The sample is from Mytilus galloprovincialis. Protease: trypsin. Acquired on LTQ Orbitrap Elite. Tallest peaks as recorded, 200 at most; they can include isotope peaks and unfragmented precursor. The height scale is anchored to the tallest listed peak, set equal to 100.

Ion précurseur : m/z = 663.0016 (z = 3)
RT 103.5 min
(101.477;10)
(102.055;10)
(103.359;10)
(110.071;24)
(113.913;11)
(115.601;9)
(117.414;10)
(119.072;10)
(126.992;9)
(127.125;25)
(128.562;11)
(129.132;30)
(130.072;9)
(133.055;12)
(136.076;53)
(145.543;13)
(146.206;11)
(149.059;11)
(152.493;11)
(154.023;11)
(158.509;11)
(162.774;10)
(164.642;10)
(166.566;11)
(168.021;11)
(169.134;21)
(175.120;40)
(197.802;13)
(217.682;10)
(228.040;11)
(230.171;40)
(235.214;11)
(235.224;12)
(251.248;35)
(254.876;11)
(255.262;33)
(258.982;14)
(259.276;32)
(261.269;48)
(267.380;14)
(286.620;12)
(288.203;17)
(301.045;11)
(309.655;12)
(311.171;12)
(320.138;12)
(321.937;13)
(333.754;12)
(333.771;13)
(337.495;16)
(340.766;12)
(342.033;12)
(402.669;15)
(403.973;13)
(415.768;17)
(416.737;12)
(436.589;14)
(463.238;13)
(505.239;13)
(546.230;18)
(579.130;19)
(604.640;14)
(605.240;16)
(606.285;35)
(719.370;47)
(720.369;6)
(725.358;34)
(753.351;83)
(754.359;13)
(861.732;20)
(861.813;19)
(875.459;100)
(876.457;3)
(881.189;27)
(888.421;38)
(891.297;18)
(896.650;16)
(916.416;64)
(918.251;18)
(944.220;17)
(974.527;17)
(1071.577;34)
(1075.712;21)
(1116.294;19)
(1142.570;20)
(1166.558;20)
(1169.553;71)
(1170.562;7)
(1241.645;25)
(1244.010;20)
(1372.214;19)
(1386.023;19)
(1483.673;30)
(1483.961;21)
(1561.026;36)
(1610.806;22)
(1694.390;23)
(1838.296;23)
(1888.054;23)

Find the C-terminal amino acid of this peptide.
Arginine [R].

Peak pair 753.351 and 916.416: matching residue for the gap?
The spacing of 163.065 matches tyrosine (Y), whose residue mass is 163.063.

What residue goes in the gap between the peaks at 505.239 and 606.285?
Observed difference: 101.046. Matching residue: threonine (T). Residue mass: 101.048.

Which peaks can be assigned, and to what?
y1 +R (175.120) | y4 +SEN (505.239) | y5 +T (606.285) | y6 +L (719.370) | y8 +GV (875.459) | y9 +V (974.527) | y10 +P (1071.577) | b7 (753.351) | b8 +Y (916.416) | b11 +PVG (1169.553) | y15-H2O (1610.806) | a7 (725.358) | a8 (888.421) | imm E (102.055) | imm Y (136.076) | reporter (127.125) | reporter (129.132) | y6 13C (720.369) | b7 13C (754.359) | y8 13C (876.457) | b11 13C (1170.562)

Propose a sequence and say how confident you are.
{"DSRPAPEYPVGVLTSENR": "99%"}

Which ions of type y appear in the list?
y1, y4, y5, y6, y8, y9 and y10.